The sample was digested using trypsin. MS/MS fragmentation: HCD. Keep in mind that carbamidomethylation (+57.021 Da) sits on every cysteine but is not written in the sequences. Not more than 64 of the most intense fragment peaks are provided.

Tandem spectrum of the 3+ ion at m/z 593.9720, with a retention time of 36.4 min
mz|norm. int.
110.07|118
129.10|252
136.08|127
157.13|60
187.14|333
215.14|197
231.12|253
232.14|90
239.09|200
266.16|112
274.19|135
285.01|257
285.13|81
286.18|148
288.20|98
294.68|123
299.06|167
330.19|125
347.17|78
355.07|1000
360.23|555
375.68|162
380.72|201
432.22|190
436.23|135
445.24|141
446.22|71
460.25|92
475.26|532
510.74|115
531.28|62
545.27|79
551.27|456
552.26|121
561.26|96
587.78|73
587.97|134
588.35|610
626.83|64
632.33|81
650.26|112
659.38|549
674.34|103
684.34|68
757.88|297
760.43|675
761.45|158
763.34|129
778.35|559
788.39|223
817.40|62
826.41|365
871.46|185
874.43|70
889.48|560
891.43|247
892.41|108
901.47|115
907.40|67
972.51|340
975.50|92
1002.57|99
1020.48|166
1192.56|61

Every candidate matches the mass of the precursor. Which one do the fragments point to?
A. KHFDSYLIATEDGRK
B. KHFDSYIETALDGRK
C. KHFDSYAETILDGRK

Option B.

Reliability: 99%
Explained peaks:
110.07,Imm-H
129.10,y1-H2O
136.08,Imm-Y
266.16,b2
285.13,int(HF)
286.18,int(TAL)
294.68,y5^2
330.19,y6^2
360.23,y3
380.72,y7^2
436.23,y8-H2O^2
445.24,y8^2
446.22,b7^2
475.26,y4
510.74,b8^2
551.27,y14^3
552.26,b9-H2O^2
561.26,b9^2
587.78,b10-H2O^2
587.97,parent-H2O^3
626.83,y11^2
659.38,y6
684.34,y12^2
757.88,y13^2
760.43,y7
778.35,b6
817.40,b14^2
826.41,y14^2
871.46,y8-H2O
889.48,y8
891.43,b7
1020.48,b8
1192.56,b10